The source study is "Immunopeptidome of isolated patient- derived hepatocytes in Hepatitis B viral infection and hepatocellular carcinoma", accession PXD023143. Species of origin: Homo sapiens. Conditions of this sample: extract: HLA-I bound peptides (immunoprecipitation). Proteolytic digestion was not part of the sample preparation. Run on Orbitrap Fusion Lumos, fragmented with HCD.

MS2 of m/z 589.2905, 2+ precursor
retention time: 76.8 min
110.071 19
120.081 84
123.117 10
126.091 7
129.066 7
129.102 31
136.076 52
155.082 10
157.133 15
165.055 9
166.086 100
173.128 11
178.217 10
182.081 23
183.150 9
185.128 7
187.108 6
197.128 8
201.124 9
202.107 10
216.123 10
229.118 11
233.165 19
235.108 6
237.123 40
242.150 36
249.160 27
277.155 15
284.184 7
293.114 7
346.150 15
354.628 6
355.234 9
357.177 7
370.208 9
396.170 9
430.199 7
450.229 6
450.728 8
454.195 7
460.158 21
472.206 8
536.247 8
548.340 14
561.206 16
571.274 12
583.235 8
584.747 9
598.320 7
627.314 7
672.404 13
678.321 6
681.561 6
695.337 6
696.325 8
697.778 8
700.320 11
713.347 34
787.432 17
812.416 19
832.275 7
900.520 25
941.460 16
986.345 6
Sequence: LQIGADDVEAF
Certainty: secure
Formula: C52H80N12O19; Monoisotopic mass: 1176.5663 Da; Cleavages seen: 7 of 10; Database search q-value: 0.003; From protein: Eukaryotic translation initiation factor 3 subunit M (EIF3M, Q7L2H7); Location: 301-311; Species: Homo sapiens; Observed mass: 1176.566 Da
Assigned peaks: y1 166.09; y2 237.12; b2 242.15; b3 355.23; b6 598.32; b7 713.35; b8 812.42; b9 941.46; b7-18 695.34; b7-17 696.33; internal-IGAD 357.18; internal-QIGA 370.21; imm F 120.08